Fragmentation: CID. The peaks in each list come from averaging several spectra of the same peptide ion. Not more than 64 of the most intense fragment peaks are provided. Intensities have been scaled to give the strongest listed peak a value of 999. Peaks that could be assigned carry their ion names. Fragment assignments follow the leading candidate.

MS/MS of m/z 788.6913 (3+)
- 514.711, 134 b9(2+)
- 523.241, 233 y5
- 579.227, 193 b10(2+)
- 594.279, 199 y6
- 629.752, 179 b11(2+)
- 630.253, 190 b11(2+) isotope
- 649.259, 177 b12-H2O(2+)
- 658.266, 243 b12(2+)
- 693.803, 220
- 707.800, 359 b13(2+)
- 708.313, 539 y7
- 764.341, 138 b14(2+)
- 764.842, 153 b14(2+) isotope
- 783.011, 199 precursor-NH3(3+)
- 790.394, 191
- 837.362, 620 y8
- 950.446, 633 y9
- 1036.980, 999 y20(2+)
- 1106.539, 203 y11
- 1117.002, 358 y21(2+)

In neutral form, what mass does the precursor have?
The expression (m/z − 1.00728) × 3 evaluates to 2363.052 Da.

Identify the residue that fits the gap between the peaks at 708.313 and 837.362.
The two peaks differ by 129.049; this matches glutamate (E), residue mass 129.043.

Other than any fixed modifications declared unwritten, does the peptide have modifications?
Yes. What should be reported: carbamidomethylation on C2.

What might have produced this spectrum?
MC[+57.0215]GDVSHLQETGVLENAFGGDK
Chance of being right: 99%

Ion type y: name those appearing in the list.
y5, y6, y7, y8, y9, y11, y20 and y21.